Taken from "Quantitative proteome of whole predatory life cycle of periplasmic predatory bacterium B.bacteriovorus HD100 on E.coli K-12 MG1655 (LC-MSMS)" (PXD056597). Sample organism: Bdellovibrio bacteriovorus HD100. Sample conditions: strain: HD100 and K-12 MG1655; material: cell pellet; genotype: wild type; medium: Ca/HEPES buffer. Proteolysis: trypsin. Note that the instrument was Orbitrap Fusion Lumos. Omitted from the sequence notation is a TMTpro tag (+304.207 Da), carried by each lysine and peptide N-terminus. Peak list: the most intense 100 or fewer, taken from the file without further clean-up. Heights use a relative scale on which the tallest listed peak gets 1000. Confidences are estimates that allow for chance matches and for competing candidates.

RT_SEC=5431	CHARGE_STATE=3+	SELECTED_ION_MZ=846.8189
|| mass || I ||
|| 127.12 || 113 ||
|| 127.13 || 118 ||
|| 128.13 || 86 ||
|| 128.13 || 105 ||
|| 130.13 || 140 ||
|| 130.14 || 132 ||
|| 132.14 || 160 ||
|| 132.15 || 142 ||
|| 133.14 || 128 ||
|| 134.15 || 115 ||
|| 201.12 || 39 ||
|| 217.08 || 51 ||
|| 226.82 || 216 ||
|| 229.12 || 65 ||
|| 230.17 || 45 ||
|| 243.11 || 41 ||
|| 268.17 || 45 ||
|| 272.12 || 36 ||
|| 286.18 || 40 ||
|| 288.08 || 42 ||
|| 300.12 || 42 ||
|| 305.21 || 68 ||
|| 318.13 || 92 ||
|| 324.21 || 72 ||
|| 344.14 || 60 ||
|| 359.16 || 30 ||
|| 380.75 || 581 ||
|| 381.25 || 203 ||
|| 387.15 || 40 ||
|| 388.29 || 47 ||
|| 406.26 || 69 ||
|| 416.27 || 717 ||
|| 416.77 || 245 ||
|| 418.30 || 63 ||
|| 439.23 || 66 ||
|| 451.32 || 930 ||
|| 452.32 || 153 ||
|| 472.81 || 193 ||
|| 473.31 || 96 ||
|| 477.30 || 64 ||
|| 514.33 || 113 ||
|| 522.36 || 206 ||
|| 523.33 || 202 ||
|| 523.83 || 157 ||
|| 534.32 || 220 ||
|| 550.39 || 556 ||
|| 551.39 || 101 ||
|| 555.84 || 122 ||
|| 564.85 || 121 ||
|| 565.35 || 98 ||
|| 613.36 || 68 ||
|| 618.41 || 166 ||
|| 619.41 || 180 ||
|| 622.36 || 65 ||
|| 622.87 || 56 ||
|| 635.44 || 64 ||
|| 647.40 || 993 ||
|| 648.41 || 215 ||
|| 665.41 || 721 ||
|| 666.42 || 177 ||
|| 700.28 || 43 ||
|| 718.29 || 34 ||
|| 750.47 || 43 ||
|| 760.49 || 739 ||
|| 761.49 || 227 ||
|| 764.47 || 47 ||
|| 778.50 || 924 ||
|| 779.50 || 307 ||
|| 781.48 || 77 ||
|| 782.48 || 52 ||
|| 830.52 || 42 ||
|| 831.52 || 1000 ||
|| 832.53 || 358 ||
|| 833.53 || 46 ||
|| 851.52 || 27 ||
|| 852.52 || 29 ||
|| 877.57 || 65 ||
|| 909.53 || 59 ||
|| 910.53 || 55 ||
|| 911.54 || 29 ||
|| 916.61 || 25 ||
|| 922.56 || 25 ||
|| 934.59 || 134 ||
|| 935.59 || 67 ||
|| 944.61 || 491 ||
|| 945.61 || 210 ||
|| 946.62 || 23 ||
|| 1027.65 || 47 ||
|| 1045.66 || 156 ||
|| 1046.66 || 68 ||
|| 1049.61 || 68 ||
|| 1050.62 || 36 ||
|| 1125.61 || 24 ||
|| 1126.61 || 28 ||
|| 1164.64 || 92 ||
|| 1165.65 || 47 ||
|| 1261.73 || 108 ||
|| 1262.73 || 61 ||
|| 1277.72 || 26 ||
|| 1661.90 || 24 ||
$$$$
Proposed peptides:
1. TAGIIALTTDLDDGVIDVK [99%]
Elemental formula: C100[13C]14H194N22[15N]4O37; Theoretical neutral mass: 2537.4449 Da; Share of listed intensity explained: 77%; Bond coverage: 17 of 18; Source protein: DNA gyrase subunit A (gyrA, Q6MRR7); Residues the ladder does not order: T9-D10
Peak assignments:
ion	m/z
reporter	127.12
reporter	127.13
reporter	128.13
reporter	128.13
reporter	130.13
reporter	130.14
reporter	132.14
reporter	132.15
reporter	133.14
reporter	134.15
DL-28 internal	201.12
TD internal	217.08
DL internal	229.12
ALT-18 internal	268.17
DGV internal	272.12
ALT internal	286.18
DDG internal	288.08
TTD-18 internal	300.12
tag ion	305.21
TTD internal	318.13
y3-18^2	324.21
DLD internal	344.14
y4-18^2	380.75
y4-18^2 isotope	381.25
DDGV internal	387.15
b1	406.26
y1	451.32
y1 isotope	452.32
b2	477.30
b3	534.32
y2	550.39
y2 isotope	551.39
a4	619.41
b4	647.40
b4 isotope	648.41
y3	665.41
y3 isotope	666.42
b5	760.49
b5 isotope	761.49
y4	778.50
y4 isotope	779.50
b6	831.52
b6 isotope	832.53
b6 2nd isotope	833.53
y5	877.57
a7	916.61
y6	934.59
y6 isotope	935.59
b7	944.61
b7 isotope	945.61
b7 2nd isotope	946.62
b8-18	1027.65
b8	1045.66
b8 isotope	1046.66
y7	1049.61
y7 isotope	1050.62
y8	1164.64
y8 isotope	1165.65
b10	1261.73
b10 isotope	1262.73
y9	1277.72
b14	1661.90